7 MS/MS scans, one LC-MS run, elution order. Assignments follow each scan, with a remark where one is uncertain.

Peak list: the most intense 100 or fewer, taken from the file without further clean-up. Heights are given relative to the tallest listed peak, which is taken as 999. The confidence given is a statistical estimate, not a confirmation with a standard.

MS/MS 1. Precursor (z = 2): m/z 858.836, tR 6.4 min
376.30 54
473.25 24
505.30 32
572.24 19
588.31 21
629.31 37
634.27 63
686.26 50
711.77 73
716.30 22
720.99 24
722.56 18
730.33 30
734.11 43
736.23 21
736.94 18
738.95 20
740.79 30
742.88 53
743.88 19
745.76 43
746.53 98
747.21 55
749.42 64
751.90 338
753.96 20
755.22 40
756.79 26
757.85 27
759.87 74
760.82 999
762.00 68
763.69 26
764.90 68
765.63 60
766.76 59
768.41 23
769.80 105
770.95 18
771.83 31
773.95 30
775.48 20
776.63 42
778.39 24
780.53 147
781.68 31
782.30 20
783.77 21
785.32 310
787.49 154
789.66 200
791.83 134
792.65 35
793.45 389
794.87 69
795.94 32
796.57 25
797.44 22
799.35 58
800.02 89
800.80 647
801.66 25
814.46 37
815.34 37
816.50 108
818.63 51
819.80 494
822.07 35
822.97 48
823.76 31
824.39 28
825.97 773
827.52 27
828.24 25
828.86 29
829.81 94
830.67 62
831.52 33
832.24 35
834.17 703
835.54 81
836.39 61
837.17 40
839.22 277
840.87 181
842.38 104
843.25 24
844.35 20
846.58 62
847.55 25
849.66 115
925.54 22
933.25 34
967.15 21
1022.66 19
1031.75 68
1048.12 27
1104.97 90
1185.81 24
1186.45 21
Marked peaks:
376.30 → y(1)
473.25 → b(3)-H3PO4
505.30 → y(2)
588.31 → b(4)-H3PO4
634.27 → y(3)
686.26 → b(4)
749.42 → y(4)
755.22 → b(5)-H3PO4
849.66 → prec-H2O 2+
Hits:
- (tmt)-S(ph)SSDS(ph)DDEEK(tmt) [uncertain, 50%]
- (tmt)-SSS(ph)DS(ph)DDEEK(tmt) [outside chance, 20%]
- (tmt)-SS(ph)SDS(ph)DDEEK(tmt) [outside chance, 20%]
These differ only in where the modification sits.

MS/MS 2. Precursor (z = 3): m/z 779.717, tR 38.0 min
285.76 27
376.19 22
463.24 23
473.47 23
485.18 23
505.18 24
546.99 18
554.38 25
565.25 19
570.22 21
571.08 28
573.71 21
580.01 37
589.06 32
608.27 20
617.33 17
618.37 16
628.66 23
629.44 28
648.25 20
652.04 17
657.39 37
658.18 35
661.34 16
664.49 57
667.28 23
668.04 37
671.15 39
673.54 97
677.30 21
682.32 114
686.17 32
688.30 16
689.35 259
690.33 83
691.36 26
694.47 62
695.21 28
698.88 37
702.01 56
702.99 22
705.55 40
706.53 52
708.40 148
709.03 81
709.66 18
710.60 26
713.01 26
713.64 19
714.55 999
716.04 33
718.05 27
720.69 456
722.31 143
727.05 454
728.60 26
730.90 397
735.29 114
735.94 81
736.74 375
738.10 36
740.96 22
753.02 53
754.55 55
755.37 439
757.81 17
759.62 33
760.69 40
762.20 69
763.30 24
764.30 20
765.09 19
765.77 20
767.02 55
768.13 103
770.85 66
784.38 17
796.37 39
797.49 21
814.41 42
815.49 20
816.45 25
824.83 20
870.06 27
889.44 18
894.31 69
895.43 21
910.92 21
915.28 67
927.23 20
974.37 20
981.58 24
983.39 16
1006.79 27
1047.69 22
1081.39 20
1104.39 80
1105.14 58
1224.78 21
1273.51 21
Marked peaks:
376.19 → y(1)
463.24 → y(2)
554.38 → b(3)-H3PO4
580.01 → b(8)-H3PO4 2+
608.27 → b(9)-H3PO4 2+
673.54 → y(11)-H3PO4 2+ or y(10) 2+
689.35 → y(4)
690.33 → y(4) iso1
722.31 → y(11) 2+
1081.39 → y(8)
Hits:
- (tmt)-RVS(ph)LEPHQGPGT(ph)PESK(tmt) [probable, 85%]
Elemental formula: C89[13C]8H161N25[15N]2O35P2
Residues the ladder does not order: R1-E5, P6-Q8, G9-T12, P13-E14

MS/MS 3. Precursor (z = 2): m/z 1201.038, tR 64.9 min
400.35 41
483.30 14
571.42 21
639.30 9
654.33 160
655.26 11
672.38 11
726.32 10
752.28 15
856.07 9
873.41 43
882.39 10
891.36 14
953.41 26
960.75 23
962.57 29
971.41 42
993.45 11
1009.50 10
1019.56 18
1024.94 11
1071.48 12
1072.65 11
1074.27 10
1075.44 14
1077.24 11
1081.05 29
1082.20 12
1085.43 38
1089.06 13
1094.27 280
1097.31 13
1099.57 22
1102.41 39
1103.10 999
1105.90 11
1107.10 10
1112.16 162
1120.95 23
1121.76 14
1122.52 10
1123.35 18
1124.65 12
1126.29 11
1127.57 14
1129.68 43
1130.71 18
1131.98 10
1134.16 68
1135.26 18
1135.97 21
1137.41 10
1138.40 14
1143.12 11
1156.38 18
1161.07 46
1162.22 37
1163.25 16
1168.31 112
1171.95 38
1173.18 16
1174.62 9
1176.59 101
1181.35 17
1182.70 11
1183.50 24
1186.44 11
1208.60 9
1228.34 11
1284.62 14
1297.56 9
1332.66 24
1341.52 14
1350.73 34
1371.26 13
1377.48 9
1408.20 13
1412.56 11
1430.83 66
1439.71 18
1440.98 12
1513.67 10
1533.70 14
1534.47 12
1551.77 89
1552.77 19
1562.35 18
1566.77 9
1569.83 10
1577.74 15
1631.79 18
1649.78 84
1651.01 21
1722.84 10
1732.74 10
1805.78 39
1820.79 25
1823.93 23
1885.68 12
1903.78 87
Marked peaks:
400.35 → y(3)
571.42 → b(4)
654.33 → b(5)-H3PO4
655.26 → b(5)-H3PO4 iso1
873.41 → y(8)-H3PO4
953.41 → y(8)-H2O
962.57 → b(7)
971.41 → y(8)
1099.57 → b(8)
1332.66 → b(11)-H3PO4
1430.83 → b(11)
1551.77 → y(14)-H3PO4
1649.78 → y(14)
1820.79 → b(15)
1903.78 → b(16)-H3PO4
Hits:
- (tmt)-GGLNT(ph)PLHESDFSGVT(ph)PQR [probable, 95%]
Elemental formula: C94[13C]4H156N27[15N]O38P2
Residues the ladder does not order: G1-N4, P6-L7, E9-D11, F12-V15, P17-R19

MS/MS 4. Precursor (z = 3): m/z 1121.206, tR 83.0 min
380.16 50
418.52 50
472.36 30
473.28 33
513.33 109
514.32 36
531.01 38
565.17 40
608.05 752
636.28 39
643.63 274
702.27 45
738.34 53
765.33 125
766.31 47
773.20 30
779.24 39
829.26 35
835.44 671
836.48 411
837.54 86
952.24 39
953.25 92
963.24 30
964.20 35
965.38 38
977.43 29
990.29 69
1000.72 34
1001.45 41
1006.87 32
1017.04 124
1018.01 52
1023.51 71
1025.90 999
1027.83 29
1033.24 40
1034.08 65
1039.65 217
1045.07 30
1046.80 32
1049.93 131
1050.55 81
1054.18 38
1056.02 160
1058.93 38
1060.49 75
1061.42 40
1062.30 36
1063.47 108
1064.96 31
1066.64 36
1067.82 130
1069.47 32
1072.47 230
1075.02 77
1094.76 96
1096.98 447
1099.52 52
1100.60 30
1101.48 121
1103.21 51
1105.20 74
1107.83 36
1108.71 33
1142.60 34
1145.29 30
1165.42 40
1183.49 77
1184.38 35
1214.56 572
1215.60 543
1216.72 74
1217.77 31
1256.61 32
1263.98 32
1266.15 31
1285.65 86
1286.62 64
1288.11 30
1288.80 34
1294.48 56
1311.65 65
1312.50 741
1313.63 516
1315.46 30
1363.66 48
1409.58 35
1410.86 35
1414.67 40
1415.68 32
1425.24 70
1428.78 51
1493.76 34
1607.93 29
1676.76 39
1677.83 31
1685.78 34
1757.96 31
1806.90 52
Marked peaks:
513.33 → y(4)
514.32 → y(4) iso1
608.05 → y(11) 2+
643.63 → y(12) 2+
738.34 → y(6)
835.44 → y(7)
836.48 → y(7) iso1
1025.90 → y(20) 2+ or b(18)-H3PO4 2+
1060.49 → y(9)
1061.42 → y(9) iso1
1099.52 → y(10)-H2O
1165.42 → b(8)-H2O
1183.49 → b(8)
1184.38 → b(8) iso1
1214.56 → y(11) or b(9)-H3PO4
1285.65 → y(12)
1286.62 → y(12) iso1
1294.48 → b(9)-H2O
1311.65 → b(10)-H3PO4
1312.50 → b(9)
1313.63 → b(9) iso1
1409.58 → b(10)
1414.67 → y(13)
1415.68 → y(13) iso1
1676.76 → b(13)
1677.83 → b(13) iso1
1685.78 → y(16)
Hits:
- (tmt)-SVVES(ph)DQEEPPGLEAAEAPGPQPPQPLQR [probable, 85%]
- (tmt)-S(ph)VVESDQEEPPGLEAAEAPGPQPPQPLQR [outside chance, 15%]
These differ only in where the modification sits.
Elemental formula: C139[13C]4H227N37[15N]O53P
Residues the ladder does not order: S1-E8, P11-L13, E14-A16, P19-G20, P21-Q22, P24-Q25, P26-R29

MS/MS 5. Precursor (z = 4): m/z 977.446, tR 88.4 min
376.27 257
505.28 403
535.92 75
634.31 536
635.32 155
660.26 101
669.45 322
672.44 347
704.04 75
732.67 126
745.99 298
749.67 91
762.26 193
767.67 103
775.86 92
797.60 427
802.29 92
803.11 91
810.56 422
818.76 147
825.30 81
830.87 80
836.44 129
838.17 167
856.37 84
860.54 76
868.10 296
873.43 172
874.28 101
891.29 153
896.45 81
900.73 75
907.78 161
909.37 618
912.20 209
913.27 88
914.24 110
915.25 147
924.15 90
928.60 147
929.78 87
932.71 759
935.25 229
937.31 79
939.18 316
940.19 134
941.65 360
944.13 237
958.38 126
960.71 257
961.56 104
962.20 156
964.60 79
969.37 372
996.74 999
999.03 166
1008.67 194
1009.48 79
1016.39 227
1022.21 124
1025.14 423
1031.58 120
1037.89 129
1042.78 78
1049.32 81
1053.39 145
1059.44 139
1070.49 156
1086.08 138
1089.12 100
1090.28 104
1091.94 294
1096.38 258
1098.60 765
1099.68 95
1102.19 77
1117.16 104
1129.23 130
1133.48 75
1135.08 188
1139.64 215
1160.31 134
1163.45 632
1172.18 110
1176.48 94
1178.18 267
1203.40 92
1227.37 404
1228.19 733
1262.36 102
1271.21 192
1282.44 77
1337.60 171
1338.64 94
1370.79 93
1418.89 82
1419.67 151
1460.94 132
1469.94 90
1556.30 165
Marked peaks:
376.27 → y(1)
505.28 → y(2)
535.92 → y(7) 2+
634.31 → y(3)
635.32 → y(3) iso1
672.44 → b(8) 2+
745.99 → b(9) 2+
810.56 → b(10) 2+
856.37 → y(12) 2+
868.10 → b(11) 2+
909.37 → y(14)-H3PO4 2+
932.71 → b(12) 2+
958.38 → y(14) 2+
969.37 → y(6)
996.74 → b(14) 2+
1025.14 → b(15) 2+
1037.89 → y(17)-H3PO4 2+
1070.49 → y(7)
1098.60 → b(16) 2+
1163.45 → b(17) 2+
1227.37 → b(18) 2+
1271.21 → b(19) 2+
1282.44 → y(20) 2+
1469.94 → b(22) 2+
Hits:
- (tmt)-QGVDDIEK(tmt)FEDEGAGFEESS(ph)ETGDYEEK(tmt) [favoured, 65%]
- (tmt)-QGVDDIEK(tmt)FEDEGAGFEES(ph)SETGDYEEK(tmt) [outside chance, 30%]
These differ only in where the modification sits.

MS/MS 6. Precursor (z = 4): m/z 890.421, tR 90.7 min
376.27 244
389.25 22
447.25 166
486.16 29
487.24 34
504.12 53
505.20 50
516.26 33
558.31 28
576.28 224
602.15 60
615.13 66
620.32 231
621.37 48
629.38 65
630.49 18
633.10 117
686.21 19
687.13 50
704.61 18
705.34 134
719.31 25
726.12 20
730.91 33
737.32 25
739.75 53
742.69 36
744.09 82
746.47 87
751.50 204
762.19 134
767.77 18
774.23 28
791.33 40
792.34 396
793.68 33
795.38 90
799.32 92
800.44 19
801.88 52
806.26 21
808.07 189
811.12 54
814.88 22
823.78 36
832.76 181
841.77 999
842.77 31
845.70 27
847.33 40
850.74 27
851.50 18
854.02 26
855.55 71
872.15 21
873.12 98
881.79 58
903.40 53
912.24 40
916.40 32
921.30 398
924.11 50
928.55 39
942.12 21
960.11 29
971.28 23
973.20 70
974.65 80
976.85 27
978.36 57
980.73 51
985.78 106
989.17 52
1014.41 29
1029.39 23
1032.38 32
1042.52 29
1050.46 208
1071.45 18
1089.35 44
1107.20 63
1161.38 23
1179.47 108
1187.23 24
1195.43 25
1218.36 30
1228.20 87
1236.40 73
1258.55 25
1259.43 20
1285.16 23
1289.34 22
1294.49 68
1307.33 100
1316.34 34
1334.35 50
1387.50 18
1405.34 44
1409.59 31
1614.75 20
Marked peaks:
376.27 → y(1)
447.25 → y(6) 2+
516.26 → b(3)
620.32 → y(3)
621.37 → y(3) iso1
629.38 → b(4)
630.49 → b(4) iso1
719.31 → y(4)
746.47 → y(12)-H3PO4 2+
751.50 → b(12) 2+
795.38 → y(12) 2+
808.07 → b(13) 2+
916.40 → y(14) 2+
921.30 → b(15) 2+
924.11 → y(15)-H3PO4 2+
928.55 → b(7)
980.73 → y(16)-H3PO4 2+
985.78 → b(16) 2+
1042.52 → b(8)
1228.20 → b(21)-H3PO4 2+
1258.55 → b(10)
1259.43 → b(10) iso1
1307.33 → y(21)-H2O 2+
1316.34 → y(21) 2+
1614.75 → b(13)
Hits:
- (tmt)-SQALGNQNSENEILLEGDDDT(ph)LSSVDEK(tmt) [uncertain, 40%]
- (tmt)-SQALGNQNSENEILLEGDDDTLS(ph)SVDEK(tmt) [uncertain, 40%]
- (tmt)-SQALGNQNSENEILLEGDDDTLSS(ph)VDEK(tmt) [outside chance, 15%]
These differ only in where the modification sits.

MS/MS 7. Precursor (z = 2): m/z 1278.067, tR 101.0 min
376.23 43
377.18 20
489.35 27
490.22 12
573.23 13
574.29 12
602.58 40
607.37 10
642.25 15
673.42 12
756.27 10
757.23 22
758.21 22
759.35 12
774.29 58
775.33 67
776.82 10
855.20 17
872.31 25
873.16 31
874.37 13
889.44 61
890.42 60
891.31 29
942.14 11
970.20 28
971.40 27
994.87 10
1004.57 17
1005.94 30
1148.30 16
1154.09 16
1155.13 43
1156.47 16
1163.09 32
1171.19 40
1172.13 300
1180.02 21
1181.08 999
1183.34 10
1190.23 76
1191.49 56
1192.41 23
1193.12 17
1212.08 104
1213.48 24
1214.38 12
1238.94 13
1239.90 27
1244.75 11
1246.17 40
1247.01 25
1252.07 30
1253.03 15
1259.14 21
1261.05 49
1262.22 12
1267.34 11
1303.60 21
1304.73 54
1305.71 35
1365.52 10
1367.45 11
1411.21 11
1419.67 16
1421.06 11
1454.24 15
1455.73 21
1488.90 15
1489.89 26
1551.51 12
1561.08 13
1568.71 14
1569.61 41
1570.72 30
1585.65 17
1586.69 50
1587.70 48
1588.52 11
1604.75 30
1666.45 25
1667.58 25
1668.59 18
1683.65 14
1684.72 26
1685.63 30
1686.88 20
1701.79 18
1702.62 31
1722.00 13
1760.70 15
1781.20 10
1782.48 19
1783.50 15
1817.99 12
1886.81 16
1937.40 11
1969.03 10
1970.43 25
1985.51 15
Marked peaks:
376.23 → y(1)
489.35 → y(2)
642.25 → b(5)-H3PO4
757.23 → b(6)-H3PO4
774.29 → y(5)
872.31 → b(7)-H3PO4
889.44 → y(6)
970.20 → b(7)
1252.07 → b(9)
1253.03 → b(9) iso1
1267.34 → b(10)-H3PO4
1303.60 → y(9)
1666.45 → b(12)
1667.58 → b(12) iso1
Hits:
- (tmt)-GTGQS(ph)DDS(ph)DIWDDTALIK(tmt) [probable, 85%]
Elemental formula: C97[13C]8H167N23[15N]2O44P2
Residues the ladder does not order: G1-D7, S8-D9, I10-D12, T14-L16

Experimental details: The sample was sourced from Homo sapiens. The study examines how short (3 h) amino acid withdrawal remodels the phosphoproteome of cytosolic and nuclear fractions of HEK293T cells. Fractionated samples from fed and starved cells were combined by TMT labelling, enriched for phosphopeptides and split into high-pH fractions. Sample details: strain: HEK293T; material: cells; extract: phosphopeptide enrichment (Fe-NTA); fraction: 3. Digestion: trypsin. The spectra come from Orbitrap Fusion Lumos, and fragmentation was by CID. Fragment masses are of low resolution, good to about 0.5 m/z.